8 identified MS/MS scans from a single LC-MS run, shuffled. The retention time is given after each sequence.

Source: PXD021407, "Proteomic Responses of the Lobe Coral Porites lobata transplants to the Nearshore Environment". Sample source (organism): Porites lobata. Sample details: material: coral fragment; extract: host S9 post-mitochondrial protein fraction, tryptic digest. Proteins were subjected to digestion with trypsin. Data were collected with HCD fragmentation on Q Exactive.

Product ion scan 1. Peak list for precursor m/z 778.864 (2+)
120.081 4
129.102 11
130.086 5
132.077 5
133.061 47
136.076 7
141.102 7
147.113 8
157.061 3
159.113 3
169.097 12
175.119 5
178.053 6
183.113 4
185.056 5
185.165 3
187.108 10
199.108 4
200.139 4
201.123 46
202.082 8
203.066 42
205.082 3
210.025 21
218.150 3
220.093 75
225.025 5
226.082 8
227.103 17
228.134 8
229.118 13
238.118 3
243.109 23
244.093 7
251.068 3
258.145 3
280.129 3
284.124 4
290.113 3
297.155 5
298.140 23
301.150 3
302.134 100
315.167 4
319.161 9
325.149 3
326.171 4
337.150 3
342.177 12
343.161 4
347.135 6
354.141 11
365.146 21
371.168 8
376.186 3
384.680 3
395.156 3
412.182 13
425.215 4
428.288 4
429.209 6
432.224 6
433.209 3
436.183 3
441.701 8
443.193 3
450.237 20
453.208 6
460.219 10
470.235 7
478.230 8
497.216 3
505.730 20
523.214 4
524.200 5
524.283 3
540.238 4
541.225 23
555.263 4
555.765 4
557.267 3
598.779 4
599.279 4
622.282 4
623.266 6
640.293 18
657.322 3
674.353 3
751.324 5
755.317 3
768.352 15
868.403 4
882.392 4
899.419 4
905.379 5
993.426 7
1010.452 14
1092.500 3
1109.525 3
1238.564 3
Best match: DIPAENEVQNQVSN
Confidence in the match: secure, 98%
Not ruled out: n/a
Fragment matches: 133.06 [y1], 141.10 [int PA-CO], 159.11 [int VS-CO], 169.10 [int PA], 187.11 [int VS], 200.14 [int VQ-CO], 201.12 [a2], 202.08 [y2-H2O], 203.07 [y2-NH3], 220.09 [y2], 226.08 [int EN-H2O], 228.13 [int VQ], 229.12 [b2], 243.11 [int QN], 244.09 [int EN], 280.13 [int PAE-H2O], 297.16 [int QVS-H2O], 298.14 [int PAE], 301.15 [y3-H2O], 302.13 [y3-NH3], 315.17 [int QVS], 319.16 [y3], 325.15 [int NEV-H2O], 326.17 [b3], 342.18 [int VQN], 343.16 [int NEV], 371.17 [int QNQ], 412.18 [int PAEN], 429.21 [y4-H2O], 470.24 [int VQNQ], 541.23 [int PAENE], 622.28 [b6-H2O], 623.27 [b6-NH3], 640.29 [b6], 751.32 [b7-H2O], 868.40 [b8], 899.42 [y8-H2O], 1092.50 [b10-H2O], 1238.56 [b11]
RT: 44.3 min

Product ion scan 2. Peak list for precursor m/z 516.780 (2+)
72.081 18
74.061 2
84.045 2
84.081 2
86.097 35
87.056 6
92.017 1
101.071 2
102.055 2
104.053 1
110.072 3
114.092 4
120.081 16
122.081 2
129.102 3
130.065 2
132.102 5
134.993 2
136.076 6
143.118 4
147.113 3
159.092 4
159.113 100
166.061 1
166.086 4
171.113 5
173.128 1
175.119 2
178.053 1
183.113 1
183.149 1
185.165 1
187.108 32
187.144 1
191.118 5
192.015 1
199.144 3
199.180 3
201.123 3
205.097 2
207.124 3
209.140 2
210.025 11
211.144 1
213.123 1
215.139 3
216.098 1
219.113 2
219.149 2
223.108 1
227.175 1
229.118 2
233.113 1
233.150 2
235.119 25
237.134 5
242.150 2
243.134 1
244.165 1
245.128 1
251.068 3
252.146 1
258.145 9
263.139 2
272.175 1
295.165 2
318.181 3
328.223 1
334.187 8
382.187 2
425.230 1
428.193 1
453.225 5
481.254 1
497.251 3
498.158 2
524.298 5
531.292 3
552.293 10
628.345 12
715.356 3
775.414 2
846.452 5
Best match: SVAFPHVYL
Confidence in the match: secure, 99%
Not ruled out: n/a
Fragment matches: 72.08 [immonium V], 86.10 [immonium L/I], 110.07 [immonium H], 114.09 [y1-H2O], 120.08 [immonium F], 132.10 [y1], 136.08 [immonium Y], 143.12 [int VA-CO], 159.11 [a2], 171.11 [int VA], 187.11 [b2], 191.12 [int AF-CO], 207.12 [int PH-CO], 209.14 [int HV-CO], 219.11 [int AF], 235.12 [int PH], 237.13 [int HV], 245.13 [int FP], 258.15 [b3], 263.14 [int VY], 295.17 [y2], 318.18 [int VAF], 334.19 [int PHV], 382.19 [int FPH], 453.23 [int AFPH], 481.25 [int FPHV], 497.25 [int PHVY], 531.29 [y4], 628.35 [y5], 775.41 [y6], 846.45 [y7]
RT: 69.6 min

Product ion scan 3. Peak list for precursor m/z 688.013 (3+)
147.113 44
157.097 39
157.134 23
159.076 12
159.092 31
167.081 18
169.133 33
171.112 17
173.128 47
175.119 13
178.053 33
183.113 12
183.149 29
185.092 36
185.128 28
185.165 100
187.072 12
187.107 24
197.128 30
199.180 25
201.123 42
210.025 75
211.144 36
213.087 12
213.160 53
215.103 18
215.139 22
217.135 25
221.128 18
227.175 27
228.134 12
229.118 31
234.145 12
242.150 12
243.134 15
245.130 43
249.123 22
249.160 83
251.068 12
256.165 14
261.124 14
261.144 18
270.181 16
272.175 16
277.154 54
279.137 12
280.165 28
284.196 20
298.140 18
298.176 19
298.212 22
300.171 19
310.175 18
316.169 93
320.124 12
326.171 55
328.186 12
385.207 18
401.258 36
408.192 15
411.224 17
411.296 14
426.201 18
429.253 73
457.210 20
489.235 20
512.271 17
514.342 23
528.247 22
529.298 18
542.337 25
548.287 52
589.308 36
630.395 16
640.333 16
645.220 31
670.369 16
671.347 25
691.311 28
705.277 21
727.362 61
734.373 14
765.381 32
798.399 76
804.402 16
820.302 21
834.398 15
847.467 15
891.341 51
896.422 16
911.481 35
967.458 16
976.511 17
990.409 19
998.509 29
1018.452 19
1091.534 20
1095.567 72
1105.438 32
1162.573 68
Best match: YIYPVEMAPSLASQTTYK
Confidence in the match: secure, 99%
Not ruled out: n/a
Fragment matches: 147.11 [y1], 249.16 [a2], 277.15 [b2], 280.17 [int PSL-H2O], 298.18 [int PSL], 310.18 [y2], 326.17 [int PVE], 411.22 [y3], 457.21 [int PVEM], 489.24 [int YPVE], 512.27 [y4], 528.25 [int PVEMA], 548.29 [y10²⁺], 640.33 [y5], 727.36 [y6], 765.38 [b6], 798.40 [y7], 896.42 [b7], 911.48 [y8], 967.46 [b8], 998.51 [y9], 1095.57 [y10]
RT: 68.3 min

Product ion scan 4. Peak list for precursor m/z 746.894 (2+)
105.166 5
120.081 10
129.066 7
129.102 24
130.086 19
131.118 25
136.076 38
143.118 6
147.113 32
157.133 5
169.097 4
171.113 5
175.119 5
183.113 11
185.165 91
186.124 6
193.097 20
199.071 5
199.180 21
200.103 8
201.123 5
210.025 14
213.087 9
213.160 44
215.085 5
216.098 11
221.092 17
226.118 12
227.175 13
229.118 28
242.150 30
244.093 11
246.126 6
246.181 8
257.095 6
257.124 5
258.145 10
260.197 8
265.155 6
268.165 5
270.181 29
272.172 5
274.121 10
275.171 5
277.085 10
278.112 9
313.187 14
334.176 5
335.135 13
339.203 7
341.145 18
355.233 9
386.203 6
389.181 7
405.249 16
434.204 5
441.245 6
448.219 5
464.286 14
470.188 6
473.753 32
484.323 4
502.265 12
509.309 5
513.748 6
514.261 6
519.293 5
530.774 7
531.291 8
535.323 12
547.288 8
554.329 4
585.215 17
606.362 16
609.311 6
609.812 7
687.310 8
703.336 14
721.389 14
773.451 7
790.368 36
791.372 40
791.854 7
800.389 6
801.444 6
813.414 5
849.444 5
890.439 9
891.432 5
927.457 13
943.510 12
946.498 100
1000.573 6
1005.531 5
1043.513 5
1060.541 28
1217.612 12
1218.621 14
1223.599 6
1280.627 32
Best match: LVGYNPQDAAGFIK
Confidence in the match: secure, 99%
Not ruled out: n/a
Fragment matches: 120.08 [immonium F], 129.07 [int AG], 129.10 [y1-H2O], 130.09 [y1-NH3], 136.08 [immonium Y], 147.11 [y1], 185.17 [a2], 193.10 [int GY-CO], 200.10 [int AAG], 213.16 [b2], 216.10 [int QD-CO], 221.09 [int GY], 226.12 [int PQ], 244.09 [int QD], 260.20 [y2], 270.18 [b3], 278.11 [int YN], 335.14 [int GYN], 341.15 [int PQD], 434.20 [int VGYN], 464.29 [y4], 473.75 [y9²⁺], 519.29 [a5], 530.77 [y10²⁺], 535.32 [y5], 547.29 [b5], 606.36 [y6], 721.39 [y7], 849.44 [y8], 946.50 [y9], 1043.51 [y10-NH3], 1060.54 [y10], 1223.60 [y11], 1280.63 [y12]
RT: 61.2 min

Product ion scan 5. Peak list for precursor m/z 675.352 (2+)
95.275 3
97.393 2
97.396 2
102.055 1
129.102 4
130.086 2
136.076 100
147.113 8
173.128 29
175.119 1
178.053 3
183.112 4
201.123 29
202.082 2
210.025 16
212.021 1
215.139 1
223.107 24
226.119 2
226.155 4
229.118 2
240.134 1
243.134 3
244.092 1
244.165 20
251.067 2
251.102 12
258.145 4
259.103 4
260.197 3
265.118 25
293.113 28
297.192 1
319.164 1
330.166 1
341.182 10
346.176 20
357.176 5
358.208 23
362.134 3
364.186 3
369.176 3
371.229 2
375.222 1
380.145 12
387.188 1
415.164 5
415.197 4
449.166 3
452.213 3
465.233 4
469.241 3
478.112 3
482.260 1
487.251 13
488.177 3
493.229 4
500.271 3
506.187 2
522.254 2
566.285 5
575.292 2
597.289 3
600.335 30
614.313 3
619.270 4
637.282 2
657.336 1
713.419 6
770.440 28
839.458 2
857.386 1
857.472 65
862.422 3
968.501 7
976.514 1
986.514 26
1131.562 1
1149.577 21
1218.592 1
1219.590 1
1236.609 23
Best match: ISYESGILENPK
Confidence in the match: secure, 99%
Not ruled out: n/a
Fragment matches: 102.06 [immonium E], 129.10 [y1-H2O], 130.09 [y1-NH3], 136.08 [immonium Y], 147.11 [y1], 173.13 [a2], 183.11 [b2-H2O], 201.12 [b2], 215.14 [int LE-CO], 223.11 [int SY-CO], 226.16 [y2-H2O], 240.13 [int SGI-H2O], 243.13 [int LE], 244.09 [int EN], 244.17 [y2], 251.10 [int SY], 258.15 [int SGI], 265.12 [int YE-CO], 293.11 [int YE], 341.18 [y3-NH3], 346.18 [b3-H2O], 357.18 [int LEN], 358.21 [y3], 362.13 [int SYE-H2O], 364.19 [b3], 371.23 [int SGIL], 380.15 [int SYE], 387.19 [int ESGI], 465.23 [a4], 469.24 [y4-H2O], 487.25 [y4], 493.23 [b4], 566.29 [y10-H2O²⁺], 575.29 [y10²⁺], 600.34 [y5], 619.27 [b6-H2O], 637.28 [b6], 713.42 [y6], 770.44 [y7], 839.46 [y8-H2O], 857.47 [y8], 968.50 [y9-H2O], 986.51 [y9], 1131.56 [y10-H2O], 1149.58 [y10], 1218.59 [y11-H2O], 1219.59 [y11-NH3], 1236.61 [y11]
RT: 49.5 min

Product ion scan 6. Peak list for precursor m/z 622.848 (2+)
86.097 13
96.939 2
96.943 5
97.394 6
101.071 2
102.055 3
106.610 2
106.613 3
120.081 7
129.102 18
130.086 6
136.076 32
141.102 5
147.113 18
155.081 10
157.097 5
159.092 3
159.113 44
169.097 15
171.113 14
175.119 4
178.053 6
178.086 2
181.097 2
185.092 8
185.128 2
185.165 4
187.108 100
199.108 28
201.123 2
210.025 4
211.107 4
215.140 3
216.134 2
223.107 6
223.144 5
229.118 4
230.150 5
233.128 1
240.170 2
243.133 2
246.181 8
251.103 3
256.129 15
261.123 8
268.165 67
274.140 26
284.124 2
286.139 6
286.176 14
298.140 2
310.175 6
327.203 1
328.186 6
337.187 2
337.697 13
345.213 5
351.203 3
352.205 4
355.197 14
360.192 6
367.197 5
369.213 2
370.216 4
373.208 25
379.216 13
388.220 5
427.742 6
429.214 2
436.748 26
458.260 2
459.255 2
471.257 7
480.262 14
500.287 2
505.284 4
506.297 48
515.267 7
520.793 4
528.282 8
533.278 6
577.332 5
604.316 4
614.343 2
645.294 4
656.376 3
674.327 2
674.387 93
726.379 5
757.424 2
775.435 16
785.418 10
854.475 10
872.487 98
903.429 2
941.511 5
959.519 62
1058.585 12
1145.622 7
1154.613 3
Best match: VSVSPTPAPYVK
Confidence in the match: secure, 99%
Not ruled out: n/a
Fragment matches: 129.10 [y1-H2O], 130.09 [y1-NH3], 136.08 [immonium Y], 147.11 [y1], 157.10 [int SP-CO], 159.11 [a2], 169.10 [b2-H2O], 171.11 [int PT-CO], 181.10 [int PT-H2O], 185.09 [int SP], 187.11 [b2], 199.11 [int PT], 233.13 [int PY-CO], 246.18 [y2], 256.13 [int SVS-H2O], 261.12 [int PY], 268.17 [b3-H2O], 274.14 [int SVS], 286.14 [int SPT], 286.18 [b3], 337.70 [y6²⁺], 345.21 [a4], 355.20 [b4-H2O], 360.19 [int PYV], 367.20 [int PTPA], 373.21 [b4], 379.22 [y7-H2O²⁺], 388.22 [y7²⁺], 427.74 [y8-H2O²⁺], 429.21 [int PAPY], 436.75 [y8²⁺], 471.26 [y9-H2O²⁺], 480.26 [y9²⁺], 506.30 [y4], 520.79 [y10-H2O²⁺], 528.28 [int PAPYV], 577.33 [y5], 674.39 [y6], 757.42 [y7-H2O], 775.44 [y7], 854.48 [y8-H2O], 872.49 [y8], 941.51 [y9-H2O], 959.52 [y9], 1058.59 [y10], 1145.62 [y11]
RT: 41.3 min

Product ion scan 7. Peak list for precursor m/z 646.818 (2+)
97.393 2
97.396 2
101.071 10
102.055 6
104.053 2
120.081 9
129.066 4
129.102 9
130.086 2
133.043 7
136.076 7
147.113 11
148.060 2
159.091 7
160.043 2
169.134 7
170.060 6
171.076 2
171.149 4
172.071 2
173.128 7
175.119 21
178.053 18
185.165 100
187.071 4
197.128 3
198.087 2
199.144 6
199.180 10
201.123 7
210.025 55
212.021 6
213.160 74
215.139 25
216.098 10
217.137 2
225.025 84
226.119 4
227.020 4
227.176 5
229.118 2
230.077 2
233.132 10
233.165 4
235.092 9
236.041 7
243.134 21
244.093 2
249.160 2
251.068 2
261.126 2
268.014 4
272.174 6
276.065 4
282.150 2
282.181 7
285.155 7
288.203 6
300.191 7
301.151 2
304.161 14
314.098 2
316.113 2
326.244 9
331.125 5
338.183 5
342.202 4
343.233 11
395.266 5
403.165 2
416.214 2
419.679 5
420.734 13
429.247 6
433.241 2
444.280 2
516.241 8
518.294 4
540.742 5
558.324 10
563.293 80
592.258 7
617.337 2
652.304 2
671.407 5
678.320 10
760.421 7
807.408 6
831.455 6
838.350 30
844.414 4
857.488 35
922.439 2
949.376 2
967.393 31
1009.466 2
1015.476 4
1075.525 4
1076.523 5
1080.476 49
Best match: VILEC[Carbamidomethyl]DPQYR
Confidence in the match: secure, 99%
Not ruled out: n/a
Fragment matches: 101.07 [immonium Q], 102.06 [immonium E], 133.04 [immonium C(cam)], 136.08 [immonium Y], 175.12 [y1], 185.17 [a2], 199.18 [int IL-CO], 213.16 [b2], 215.14 [int LE-CO], 226.12 [int PQ], 227.18 [int IL], 243.13 [int LE], 276.07 [int C[Carbamidomethyl]D], 326.24 [b3], 338.18 [y2], 403.17 [int LEC[Carbamidomethyl]], 419.68 [y6²⁺], 540.74 [y8²⁺], 563.29 [y4], 678.32 [y5], 838.35 [y6], 949.38 [y7-H2O], 967.39 [y7], 1080.48 [y8]
RT: 43.1 min

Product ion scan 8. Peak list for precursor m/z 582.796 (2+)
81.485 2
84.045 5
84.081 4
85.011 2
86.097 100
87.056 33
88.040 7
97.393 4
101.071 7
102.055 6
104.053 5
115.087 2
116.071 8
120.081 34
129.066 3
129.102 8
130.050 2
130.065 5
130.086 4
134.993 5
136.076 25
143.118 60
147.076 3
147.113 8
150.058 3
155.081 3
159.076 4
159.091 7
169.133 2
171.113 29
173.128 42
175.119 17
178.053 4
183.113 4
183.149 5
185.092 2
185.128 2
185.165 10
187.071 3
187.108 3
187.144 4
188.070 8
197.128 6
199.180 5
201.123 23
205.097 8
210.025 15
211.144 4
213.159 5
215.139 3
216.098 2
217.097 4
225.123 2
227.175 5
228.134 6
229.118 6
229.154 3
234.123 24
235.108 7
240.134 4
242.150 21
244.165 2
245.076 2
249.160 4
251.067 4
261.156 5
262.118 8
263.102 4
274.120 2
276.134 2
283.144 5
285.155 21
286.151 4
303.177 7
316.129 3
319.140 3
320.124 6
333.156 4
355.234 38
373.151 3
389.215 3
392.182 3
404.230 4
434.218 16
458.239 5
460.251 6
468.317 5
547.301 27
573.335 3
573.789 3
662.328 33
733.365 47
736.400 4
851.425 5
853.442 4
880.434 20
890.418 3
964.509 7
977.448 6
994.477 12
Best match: GLNFADIMQR
Confidence in the match: secure, 99%
Not ruled out: n/a
Fragment matches: 84.05 [immonium Q-NH3], 86.10 [immonium L/I], 87.06 [immonium N], 88.04 [immonium D], 101.07 [immonium Q], 104.05 [immonium M], 120.08 [immonium F], 143.12 [a2], 159.08 [int AD-CO], 171.11 [b2], 175.12 [y1], 187.07 [int AD], 201.12 [int DI-CO], 228.13 [int LN], 229.12 [int DI], 234.12 [int NF-CO], 262.12 [int NF], 285.16 [b3], 286.15 [y2-NH3], 303.18 [y2], 333.16 [int NFA], 434.22 [y3], 547.30 [y4], 573.79 [prec-H2O²⁺], 662.33 [y5], 733.37 [y6], 880.43 [y7], 977.45 [y8-NH3], 994.48 [y8]
RT: 68.1 min